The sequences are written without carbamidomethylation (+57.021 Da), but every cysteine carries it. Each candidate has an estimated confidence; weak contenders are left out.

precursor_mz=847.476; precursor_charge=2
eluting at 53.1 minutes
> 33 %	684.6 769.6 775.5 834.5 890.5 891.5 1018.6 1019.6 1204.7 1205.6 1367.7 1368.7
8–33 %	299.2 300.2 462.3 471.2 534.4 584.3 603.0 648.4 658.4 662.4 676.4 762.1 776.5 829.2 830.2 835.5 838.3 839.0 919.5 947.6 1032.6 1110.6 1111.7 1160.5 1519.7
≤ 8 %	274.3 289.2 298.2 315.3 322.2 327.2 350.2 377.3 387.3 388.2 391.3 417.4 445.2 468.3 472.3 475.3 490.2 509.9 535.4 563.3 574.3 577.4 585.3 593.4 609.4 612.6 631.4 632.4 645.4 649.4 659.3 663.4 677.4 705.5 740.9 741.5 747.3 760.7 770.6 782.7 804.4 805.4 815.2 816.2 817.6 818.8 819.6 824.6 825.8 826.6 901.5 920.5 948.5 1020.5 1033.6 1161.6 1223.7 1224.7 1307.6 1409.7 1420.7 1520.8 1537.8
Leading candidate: GVGIYWKDLQFLVR (confidence 99%)
Mods: none
Calculated mass: 1692.9352 Da
Cleavages seen: 11 of 13
Residues the ladder does not order: G1-V2, G3-I4
Labelled peaks:
| m/z | ion |
|---|---|
| 274.3 | y2 |
| 299.2 | a4 |
| 327.2 | b4 |
| 387.3 | y3 |
| 462.3 | a5 |
| 490.2 | b5 |
| 509.9 | y8(2+) |
| 534.4 | y4 |
| 535.4 | y4 isotope |
| 603.0 | y9(2+) |
| 645.4 | y5-NH3 |
| 648.4 | a6 |
| 658.4 | b6-H2O |
| 659.3 | b6-H2O isotope |
| 662.4 | y5 |
| 663.4 | y5 isotope |
| 676.4 | b6 |
| 677.4 | b6 isotope |
| 684.6 | y10(2+) |
| 769.6 | y12(2+) |
| 775.5 | y6 |
| 776.5 | y6 isotope |
| 804.4 | b7 |
| 805.4 | b7 isotope |
| 838.3 | precursor-H2O(2+) |
| 890.5 | y7 |
| 891.5 | y7 isotope |
| 901.5 | b8-H2O |
| 919.5 | b8 |
| 920.5 | b8 isotope |
| 1018.6 | y8 |
| 1019.6 | y8 isotope |
| 1032.6 | b9 |
| 1033.6 | b9 isotope |
| 1160.5 | b10 |
| 1161.6 | b10 isotope |
| 1204.7 | y9 |
| 1205.6 | y9 isotope |
| 1367.7 | y10 |
| 1368.7 | y10 isotope |
| 1420.7 | b12 |
| 1519.7 | b13 |
| 1537.8 | y12 |

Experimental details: Sample conditions: run type: standard; material: synthetic tryptic peptide pool. Instrument = Orbitrap Fusion ETD; fragmentation = CID. Fragment tolerance: 0.5 m/z. No biological sample was used; the peptides were synthesised.